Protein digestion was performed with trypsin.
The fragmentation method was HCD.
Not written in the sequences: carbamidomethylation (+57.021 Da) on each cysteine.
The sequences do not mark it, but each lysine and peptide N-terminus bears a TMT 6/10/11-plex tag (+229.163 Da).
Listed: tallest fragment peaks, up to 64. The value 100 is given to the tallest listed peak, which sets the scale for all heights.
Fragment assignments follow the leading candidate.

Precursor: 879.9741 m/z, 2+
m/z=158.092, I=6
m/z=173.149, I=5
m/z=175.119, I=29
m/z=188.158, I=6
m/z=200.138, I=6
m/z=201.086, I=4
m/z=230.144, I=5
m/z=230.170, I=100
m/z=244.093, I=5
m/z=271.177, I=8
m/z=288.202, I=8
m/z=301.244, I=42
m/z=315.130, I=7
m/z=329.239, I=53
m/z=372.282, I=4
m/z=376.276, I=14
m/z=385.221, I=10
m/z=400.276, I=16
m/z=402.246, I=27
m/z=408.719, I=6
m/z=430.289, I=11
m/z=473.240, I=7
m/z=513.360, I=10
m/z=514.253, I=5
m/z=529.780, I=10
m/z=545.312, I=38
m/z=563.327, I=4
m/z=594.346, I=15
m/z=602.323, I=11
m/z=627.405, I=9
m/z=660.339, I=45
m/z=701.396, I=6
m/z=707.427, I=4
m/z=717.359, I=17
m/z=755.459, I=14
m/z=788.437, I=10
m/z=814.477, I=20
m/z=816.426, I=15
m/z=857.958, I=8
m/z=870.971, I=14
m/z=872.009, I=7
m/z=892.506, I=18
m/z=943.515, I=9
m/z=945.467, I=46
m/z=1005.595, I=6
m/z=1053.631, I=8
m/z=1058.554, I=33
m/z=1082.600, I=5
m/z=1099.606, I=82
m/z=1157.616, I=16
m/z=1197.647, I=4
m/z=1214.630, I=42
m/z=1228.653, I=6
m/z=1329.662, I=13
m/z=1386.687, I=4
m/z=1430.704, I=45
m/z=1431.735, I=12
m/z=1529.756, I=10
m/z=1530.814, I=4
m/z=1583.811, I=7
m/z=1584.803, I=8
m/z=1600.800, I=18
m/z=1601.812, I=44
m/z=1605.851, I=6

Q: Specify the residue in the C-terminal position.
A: R, arginine.

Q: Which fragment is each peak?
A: y(1) +R (175.119) | y(2) +L (288.202) | y(3) +N (402.246) | y(5) +AE (602.323) | y(6) +V (701.396) | y(7) +L (814.477) | y(8) +E (943.515) | y(10) +GV (1099.606) | y(11) +D (1214.630) | y(12) +D (1329.662) | y(13) +T (1430.704) | b(1) +V (329.239) | b(2) +T (430.289) | b(3) +D (545.312) | b(4) +D (660.339) | b(5) +G (717.359) | b(6) +V (816.426) | b(7) +E (945.467) | b(8) +L (1058.554) | b(9) +V (1157.616) | b(10) +A (1228.653) | y(1)-17 (158.092) | y(2)-17 (271.177) | y(3)-17 (385.221) | y(4)-17 (514.253) | a(1) (301.244) | a(6) (788.437) | parent-18(2+) (870.971) | int AE (201.086) | int EN (244.093) | int AEN (315.130) | tag ion (230.170)

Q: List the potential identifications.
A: VTDDGVELVAENLR, probability 0.99

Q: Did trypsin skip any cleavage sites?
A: No site was missed.

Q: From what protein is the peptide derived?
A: F-box/LRR-repeat protein 16 (FBXL16, Q8N461, Homo sapiens), residues 333 to 346 (shared; other genes: 1).

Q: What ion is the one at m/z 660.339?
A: Identity of m/z 660.339: b(4) - the first 4 residues (VTDD), charge 1+.

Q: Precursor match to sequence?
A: Since the calculated m/z is 879.9754, the error works out to -1.5 ppm.